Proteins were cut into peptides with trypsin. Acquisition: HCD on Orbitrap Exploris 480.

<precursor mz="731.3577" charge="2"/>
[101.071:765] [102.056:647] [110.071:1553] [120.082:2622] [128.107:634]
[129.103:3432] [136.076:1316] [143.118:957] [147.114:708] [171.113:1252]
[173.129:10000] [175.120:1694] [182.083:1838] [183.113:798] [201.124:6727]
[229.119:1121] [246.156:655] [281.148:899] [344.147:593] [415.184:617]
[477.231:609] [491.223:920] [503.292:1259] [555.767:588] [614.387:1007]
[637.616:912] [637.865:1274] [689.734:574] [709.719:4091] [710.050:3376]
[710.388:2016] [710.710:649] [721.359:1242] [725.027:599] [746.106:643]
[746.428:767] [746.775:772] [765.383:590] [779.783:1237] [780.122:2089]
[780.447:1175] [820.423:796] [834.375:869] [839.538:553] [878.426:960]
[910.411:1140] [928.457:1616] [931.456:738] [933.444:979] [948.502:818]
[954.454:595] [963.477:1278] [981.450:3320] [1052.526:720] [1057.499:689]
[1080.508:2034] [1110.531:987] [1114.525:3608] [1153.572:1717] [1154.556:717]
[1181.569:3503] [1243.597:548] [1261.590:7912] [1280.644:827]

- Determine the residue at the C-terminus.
  The residue is tyrosine (Y).

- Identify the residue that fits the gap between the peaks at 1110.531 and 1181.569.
  The gap amounts to 71.038; the matching residue is alanine (A) at residue mass 71.037.

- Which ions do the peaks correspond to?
  y1 +Y	182.083
y2 +V	281.148
y6	765.383
y7 +Y	928.457
y8 +E	1057.499
y9 +G	1114.525
y10 +F	1261.590
b2 +TV	201.124
b9	1110.531
b9^2	555.767
b10 +A	1181.569
b11 +V	1280.644
y10-H2O	1243.597
b2-H2O	183.113
a2	173.129
a10	1153.572
int AV-CO	143.118
int AV	171.113
imm(Q)	101.071
imm(E)	102.056
imm(F)	120.082
imm(Y)	136.076

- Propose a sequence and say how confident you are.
  TVFGEYREQAVY, very high

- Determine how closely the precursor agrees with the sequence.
  Theory gives m/z 731.3541; the error is then +5.0 ppm.

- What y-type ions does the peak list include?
  y1, y2, y6, y7, y8, y9 and y10.